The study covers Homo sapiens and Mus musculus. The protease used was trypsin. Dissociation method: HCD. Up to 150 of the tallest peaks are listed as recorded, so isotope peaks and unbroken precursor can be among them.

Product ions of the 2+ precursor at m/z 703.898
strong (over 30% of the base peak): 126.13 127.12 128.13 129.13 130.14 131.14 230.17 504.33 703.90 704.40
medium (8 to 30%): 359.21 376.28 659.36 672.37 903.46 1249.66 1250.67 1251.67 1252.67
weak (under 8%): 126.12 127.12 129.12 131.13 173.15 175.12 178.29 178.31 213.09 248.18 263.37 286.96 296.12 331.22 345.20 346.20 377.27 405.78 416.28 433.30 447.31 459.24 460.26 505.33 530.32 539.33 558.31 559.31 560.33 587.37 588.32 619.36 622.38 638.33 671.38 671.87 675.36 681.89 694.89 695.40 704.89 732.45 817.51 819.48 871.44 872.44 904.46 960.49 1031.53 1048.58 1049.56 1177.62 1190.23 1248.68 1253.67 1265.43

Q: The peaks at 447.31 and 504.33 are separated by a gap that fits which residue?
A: The gap amounts to 57.02; the matching residue is glycine (G) at residue mass 57.02.

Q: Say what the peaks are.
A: 376.28 y1+ +K[TMT6plex]; 447.31 y2+ +A; 504.33 y3+ +G; 619.36 y4+ +D; 732.45 y5+ +L; 819.48 y6+ +S; 1048.58 y8+ +TQ; 359.21 b1+ +[TMT6plex]-E; 460.26 b2+ +T; 588.32 b3+ +Q; 675.36 b4+ +S; 903.46 b6+ +LD; 960.49 b7+ +G; 1031.53 b8+ +A; 331.22 a1+; 560.33 a3+; 694.89 p-H2O++; 695.40 p-NH3++; 703.90 p++; 230.17 cleaved tag; 126.12 reporter ion; 126.13 reporter ion; 127.12 reporter ion; 128.13 reporter ion; 129.13 reporter ion; 130.14 reporter ion; 131.14 reporter ion; 377.27 y1+ 13C; 704.40 p++ 13C; 904.46 b6+ 13C

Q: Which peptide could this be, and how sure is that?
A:
#1 [TMT6plex]-ETQSLDGAK[TMT6plex] (prob. 0.99)

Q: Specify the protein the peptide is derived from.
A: WD repeat-containing protein 19 (WDR19, Q8NEZ3, Homo sapiens), residues 947 to 955 (shared; other genes: 1).

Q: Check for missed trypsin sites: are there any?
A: None present.